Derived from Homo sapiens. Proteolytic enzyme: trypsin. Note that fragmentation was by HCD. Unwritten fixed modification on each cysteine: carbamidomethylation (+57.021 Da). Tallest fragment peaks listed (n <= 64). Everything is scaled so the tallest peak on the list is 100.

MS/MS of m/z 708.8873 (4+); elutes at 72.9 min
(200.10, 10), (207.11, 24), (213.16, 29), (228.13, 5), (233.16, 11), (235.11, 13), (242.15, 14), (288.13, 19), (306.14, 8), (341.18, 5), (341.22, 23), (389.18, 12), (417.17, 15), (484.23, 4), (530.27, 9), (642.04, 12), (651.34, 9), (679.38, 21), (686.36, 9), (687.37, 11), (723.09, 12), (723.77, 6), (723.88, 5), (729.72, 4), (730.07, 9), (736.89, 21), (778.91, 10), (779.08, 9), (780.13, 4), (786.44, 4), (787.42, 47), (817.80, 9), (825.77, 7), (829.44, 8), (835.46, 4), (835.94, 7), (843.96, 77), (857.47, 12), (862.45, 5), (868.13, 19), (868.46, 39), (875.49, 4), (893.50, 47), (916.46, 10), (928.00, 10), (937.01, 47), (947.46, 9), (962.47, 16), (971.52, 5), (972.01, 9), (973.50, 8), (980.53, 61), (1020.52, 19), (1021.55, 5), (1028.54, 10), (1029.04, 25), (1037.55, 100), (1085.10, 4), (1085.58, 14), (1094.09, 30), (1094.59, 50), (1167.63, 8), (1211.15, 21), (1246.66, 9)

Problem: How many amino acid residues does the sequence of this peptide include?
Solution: 25 residues.

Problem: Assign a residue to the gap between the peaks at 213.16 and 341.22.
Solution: That is a gap of 128.06, so it matches glutamine (Q) (residue mass 128.06).

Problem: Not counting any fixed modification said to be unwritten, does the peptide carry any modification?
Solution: No modification to report.

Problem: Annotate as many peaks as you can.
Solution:
ion	m/z
internal QA	200.10
internal SF-CO	207.11
b2	213.16
internal LN	228.13
internal SF	235.11
internal LQ	242.15
internal ASF-H2O	288.13
internal ASF	306.14
b3	341.22
y11++	679.38
y19+++	729.72
y12++	736.89
y13-NH3++	778.91
y13++	787.42
y14-NH3++	835.46
y14++	843.96
y15++	893.50
y16-H2O++	928.00
y16++	937.01
y17-H2O++	971.52
y17-NH3++	972.01
y17++	980.53
y18-H2O++	1028.54
y18-NH3++	1029.04
y18++	1037.55
y19-H2O++	1085.10
y19-NH3++	1085.58
y19++	1094.09
y19++ 13C	1094.59
y20++	1167.63
y21++	1211.15
y22++	1246.66

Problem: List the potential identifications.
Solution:
1. VLQASFLNSSVLTDEELNRLRAQTK | high